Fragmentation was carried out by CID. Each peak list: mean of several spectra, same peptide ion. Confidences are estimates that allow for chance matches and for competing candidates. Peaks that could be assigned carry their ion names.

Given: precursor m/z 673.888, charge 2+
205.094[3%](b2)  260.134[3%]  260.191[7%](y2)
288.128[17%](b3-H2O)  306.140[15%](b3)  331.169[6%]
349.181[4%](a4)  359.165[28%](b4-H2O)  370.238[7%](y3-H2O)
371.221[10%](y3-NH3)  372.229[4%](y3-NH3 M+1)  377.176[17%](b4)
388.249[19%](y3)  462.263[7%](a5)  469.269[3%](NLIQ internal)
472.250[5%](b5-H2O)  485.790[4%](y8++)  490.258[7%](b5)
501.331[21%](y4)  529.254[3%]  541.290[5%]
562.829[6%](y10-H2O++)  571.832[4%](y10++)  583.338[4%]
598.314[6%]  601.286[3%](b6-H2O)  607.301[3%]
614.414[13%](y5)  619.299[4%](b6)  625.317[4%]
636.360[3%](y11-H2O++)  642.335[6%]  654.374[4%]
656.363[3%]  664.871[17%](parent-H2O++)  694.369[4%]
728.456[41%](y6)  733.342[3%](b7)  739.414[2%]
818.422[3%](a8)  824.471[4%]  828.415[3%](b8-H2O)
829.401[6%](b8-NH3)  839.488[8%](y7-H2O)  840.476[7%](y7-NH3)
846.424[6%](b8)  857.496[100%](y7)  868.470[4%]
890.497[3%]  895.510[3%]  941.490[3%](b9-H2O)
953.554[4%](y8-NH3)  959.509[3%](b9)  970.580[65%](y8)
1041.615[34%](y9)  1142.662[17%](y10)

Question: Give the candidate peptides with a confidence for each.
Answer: GFTAIENLIQLK (secure)

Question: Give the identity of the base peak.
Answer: The m/z 857.496 peak is y7, meaning the last 7 residues (ENLIQLK), charge 1+.

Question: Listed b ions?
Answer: b2, b3, b4, b5, b6, b7, b8 and b9.